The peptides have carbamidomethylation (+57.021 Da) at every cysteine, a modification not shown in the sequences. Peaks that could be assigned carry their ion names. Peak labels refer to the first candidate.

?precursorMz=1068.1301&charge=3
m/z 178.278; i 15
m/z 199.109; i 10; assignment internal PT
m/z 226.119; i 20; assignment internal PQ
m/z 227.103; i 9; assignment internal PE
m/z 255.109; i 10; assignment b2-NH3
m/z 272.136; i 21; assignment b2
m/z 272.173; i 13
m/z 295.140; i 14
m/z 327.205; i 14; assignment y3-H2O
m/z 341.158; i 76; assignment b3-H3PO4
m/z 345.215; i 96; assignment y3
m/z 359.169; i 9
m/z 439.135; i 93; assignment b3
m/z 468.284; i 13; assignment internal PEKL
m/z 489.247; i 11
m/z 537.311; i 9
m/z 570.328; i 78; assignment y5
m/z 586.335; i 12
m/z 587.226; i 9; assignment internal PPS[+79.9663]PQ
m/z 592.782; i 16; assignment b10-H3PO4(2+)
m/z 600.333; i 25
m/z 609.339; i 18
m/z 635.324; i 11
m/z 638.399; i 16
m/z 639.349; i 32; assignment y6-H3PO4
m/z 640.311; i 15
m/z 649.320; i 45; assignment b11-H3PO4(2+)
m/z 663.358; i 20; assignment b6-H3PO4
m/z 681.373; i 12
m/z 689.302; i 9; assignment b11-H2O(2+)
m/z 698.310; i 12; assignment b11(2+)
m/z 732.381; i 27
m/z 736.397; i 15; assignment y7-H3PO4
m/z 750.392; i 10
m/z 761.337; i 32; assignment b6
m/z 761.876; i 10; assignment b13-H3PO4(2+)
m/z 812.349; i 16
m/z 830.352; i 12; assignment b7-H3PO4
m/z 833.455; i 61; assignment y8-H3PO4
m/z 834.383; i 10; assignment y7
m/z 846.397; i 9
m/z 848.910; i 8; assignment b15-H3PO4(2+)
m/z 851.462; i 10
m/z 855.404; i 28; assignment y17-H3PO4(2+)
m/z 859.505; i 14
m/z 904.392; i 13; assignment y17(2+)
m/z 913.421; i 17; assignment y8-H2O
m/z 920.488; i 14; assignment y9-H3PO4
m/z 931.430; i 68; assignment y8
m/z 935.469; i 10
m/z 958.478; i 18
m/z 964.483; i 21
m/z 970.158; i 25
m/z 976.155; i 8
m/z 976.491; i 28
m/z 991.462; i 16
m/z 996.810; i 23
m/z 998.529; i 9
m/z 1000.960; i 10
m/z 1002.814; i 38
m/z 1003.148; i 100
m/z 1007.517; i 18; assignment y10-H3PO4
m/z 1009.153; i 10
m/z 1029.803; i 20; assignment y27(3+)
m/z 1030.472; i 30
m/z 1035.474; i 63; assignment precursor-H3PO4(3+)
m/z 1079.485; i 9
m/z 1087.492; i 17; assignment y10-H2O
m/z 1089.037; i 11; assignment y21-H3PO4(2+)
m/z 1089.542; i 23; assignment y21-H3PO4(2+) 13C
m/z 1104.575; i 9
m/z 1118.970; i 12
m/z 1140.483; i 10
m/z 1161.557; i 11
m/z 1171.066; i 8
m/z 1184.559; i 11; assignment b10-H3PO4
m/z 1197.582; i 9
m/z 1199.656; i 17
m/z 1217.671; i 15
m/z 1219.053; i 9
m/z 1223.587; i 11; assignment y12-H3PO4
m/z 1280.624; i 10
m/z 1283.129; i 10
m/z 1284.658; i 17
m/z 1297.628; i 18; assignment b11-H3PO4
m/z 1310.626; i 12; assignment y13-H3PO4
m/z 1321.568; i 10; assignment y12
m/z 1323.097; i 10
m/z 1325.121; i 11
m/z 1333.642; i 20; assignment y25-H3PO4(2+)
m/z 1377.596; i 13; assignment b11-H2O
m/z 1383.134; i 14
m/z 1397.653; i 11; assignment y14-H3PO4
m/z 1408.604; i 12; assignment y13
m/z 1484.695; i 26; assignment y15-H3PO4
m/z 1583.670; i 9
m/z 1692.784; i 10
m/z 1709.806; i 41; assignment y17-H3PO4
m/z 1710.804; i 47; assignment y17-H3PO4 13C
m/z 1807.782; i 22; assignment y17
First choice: DRS[+79.9663]PPKS[+79.9663]PEKLPQSSSSESSPPS[+79.9663]PQPTK
Posterior probability: 0.99
Mods: phosphorylation on S3, phosphorylation on S7 and phosphorylation on S23 | Formula: C125H207N36O56P3 | Calculated mass: 3201.3670 Da | Intensity explained: 61% | Order not shown by the fragments: P4-K6, S7-L11, P12-S15, S17-S20, P22-S23, P24-Q25, P26-K28

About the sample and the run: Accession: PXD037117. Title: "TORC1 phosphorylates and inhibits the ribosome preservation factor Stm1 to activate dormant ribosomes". The study covers Saccharomyces cerevisiae and Homo sapiens. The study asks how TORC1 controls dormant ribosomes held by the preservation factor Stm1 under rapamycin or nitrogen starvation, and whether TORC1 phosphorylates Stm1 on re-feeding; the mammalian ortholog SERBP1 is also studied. Conditions of this sample: extract: phosphopeptides (Fe(III)-IMAC enrichment). Mass spectrometer: Orbitrap Fusion Lumos.